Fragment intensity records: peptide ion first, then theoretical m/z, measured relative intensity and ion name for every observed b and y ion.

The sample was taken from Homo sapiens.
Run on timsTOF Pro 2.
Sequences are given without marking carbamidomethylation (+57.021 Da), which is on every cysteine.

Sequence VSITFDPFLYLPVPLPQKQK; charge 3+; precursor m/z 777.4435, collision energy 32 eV
300.192 49 b3
314.692 71 y5 2+
401.239 53 b4
517.821 79 y9 2+
548.308 48 b5
574.364 70 y10 2+
628.378 42 y5
655.895 28 y11 2+
663.335 72 b6
834.498 100 y14 2+
838.515 31 y7
892.011 41 y15 2+
907.456 28 b8
937.583 25 y8
965.545 58 y16 2+
1016.069 62 y17 2+
1020.540 18 b9
1034.636 68 y9
1072.611 82 y18 2+
1116.127 57 y19 2+
1147.720 32 y10
1183.603 30 b10
1296.688 24 b11

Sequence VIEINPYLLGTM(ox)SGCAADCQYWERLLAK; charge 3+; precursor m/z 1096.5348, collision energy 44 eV
342.202 100 b3
455.286 65 b4
569.329 65 b5
600.419 43 y5
666.382 19 b6
812.401 62 y13 2+
829.445 30 b7
915.541 55 y7
942.529 59 b8
1055.614 45 b9
1116.995 69 y19 2+
1173.537 31 y20 2+
1213.683 31 b11
1311.611 8 y22 2+
1360.137 82 y23 2+
1417.159 89 y24 2+
1535.727 37 b26 2+

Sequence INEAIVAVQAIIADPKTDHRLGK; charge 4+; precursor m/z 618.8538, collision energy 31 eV
228.134 72 b2
357.177 92 b3
428.214 62 b4
477.778 63 y8 2+
526.304 53 y9 2+
541.298 46 b5
610.378 53 y5
619.336 82 y11 2+
640.366 29 b6
675.878 100 y12 2+
711.404 83 b7
725.405 74 y6
732.420 54 y13 2+
767.939 87 y14 2+
810.472 44 b8
823.977 5 b16 2+
826.453 29 y7
831.968 86 y15 2+
881.502 77 y16 2+
917.021 53 y17 2+
938.531 48 b9
966.555 49 y18 2+
1009.568 49 b10
1051.601 32 y9
1166.628 27 y10
1237.665 44 y11

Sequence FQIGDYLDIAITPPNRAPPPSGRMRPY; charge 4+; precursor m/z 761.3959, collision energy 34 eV
276.134 100 b2
389.218 30 b3
561.267 44 b5
692.867 67 y12 2+
724.330 31 b6
837.414 21 b7
846.941 46 y15 2+
866.430 61 y7
952.441 30 b8
954.007 43 y17 2+
963.483 26 y8
989.526 63 y18 2+
1046.068 50 y19 2+
1065.525 26 b9
1136.562 18 b10